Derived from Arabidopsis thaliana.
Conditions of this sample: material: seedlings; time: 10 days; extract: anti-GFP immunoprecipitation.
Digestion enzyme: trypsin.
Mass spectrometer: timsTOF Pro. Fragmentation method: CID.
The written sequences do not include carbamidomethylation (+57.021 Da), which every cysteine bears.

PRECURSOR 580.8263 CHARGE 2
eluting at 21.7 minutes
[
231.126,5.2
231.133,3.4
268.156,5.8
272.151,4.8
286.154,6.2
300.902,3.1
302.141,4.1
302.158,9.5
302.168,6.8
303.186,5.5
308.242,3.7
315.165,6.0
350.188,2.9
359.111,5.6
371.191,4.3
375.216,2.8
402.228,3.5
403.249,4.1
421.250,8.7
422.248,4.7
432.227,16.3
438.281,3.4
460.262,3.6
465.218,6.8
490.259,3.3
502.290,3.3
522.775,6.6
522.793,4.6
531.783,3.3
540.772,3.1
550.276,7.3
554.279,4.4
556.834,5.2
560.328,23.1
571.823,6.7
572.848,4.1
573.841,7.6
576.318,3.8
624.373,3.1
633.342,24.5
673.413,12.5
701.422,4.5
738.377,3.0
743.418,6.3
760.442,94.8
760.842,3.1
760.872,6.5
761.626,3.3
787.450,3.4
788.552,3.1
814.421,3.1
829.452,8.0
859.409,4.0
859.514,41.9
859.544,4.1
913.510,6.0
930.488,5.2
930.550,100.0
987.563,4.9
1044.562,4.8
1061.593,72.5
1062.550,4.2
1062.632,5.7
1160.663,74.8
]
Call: VMAVSLKEQR (secure, 99%)
Modifications: none
Molecular formula: C49H89N15O15S
Precursor error: -0.2 ppm
Share of listed intensity explained: 66%
Bond coverage: 8 of 9
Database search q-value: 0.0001
Assignments:
303.186 → y2
432.227 → y3
560.328 → y4
673.413 → y5
760.442 → y6
859.514 → y7
930.550 → y8
1061.593 → y9
302.158 → b3
286.154 → y2-17
743.418 → y6-17
421.250 → y7-18^2
1044.562 → y9-17
1160.663 → precursor